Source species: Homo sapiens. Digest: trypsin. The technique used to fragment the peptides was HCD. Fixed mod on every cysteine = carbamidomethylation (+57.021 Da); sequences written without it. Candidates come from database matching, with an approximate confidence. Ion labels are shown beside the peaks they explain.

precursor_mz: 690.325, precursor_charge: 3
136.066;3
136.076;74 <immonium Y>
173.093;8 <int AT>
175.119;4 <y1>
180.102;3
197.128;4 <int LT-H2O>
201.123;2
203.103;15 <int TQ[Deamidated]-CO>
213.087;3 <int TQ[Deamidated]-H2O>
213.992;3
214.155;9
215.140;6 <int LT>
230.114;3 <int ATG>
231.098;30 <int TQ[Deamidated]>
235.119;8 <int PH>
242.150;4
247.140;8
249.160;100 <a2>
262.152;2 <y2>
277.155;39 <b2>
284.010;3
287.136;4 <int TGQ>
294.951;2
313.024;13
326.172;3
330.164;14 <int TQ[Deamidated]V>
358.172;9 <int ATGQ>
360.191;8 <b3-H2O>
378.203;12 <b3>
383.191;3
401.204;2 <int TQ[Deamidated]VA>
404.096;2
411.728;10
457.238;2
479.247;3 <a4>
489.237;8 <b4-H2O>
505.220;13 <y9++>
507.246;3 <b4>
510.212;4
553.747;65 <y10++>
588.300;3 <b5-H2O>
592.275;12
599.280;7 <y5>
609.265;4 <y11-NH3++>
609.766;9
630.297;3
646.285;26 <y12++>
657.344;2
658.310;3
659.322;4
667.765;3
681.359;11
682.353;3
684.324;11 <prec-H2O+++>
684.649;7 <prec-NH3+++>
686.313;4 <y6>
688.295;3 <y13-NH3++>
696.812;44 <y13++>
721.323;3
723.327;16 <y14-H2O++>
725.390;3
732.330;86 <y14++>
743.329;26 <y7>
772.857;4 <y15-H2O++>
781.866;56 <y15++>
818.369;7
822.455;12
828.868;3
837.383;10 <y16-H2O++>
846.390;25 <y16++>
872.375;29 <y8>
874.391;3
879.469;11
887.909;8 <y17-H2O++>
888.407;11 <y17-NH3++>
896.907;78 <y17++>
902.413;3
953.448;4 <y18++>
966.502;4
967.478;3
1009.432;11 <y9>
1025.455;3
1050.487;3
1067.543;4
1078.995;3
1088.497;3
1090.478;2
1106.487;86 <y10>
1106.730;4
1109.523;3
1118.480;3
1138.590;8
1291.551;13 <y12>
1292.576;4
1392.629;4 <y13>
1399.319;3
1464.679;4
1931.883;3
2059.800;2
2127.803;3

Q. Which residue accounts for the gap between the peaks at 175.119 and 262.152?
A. The gap equals 87.033 and corresponds to serine (S), which has a residue mass of 87.032.

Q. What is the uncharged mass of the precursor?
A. Mass (neutral) 2067.953 Da, computed as (m/z − 1.00728) × 3.

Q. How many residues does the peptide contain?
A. Its length is 19 residues.

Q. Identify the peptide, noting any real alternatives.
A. YLTQ[Deamidated]VATGQPHEGSSYSSR, high

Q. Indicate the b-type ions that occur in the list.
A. b2, b3 and b4.